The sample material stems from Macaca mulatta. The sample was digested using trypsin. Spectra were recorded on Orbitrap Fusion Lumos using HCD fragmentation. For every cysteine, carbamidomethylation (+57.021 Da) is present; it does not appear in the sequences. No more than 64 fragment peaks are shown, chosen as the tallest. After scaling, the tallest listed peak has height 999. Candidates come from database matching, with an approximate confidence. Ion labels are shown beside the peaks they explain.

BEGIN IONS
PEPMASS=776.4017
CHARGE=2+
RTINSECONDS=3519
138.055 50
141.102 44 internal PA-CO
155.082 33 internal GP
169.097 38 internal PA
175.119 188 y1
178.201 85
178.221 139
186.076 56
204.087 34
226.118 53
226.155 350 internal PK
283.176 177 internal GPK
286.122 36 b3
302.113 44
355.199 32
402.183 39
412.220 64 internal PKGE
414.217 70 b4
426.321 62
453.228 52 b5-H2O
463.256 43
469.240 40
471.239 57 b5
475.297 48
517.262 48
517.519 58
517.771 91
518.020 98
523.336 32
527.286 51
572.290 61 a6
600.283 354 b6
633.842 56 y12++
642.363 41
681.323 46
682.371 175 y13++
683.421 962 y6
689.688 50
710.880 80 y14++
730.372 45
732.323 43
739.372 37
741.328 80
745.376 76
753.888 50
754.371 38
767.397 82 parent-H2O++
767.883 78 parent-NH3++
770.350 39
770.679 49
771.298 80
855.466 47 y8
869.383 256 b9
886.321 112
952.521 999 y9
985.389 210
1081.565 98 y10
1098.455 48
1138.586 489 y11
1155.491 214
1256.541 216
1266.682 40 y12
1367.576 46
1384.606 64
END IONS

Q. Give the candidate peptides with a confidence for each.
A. MGPKGEPGDPANLLR (confident)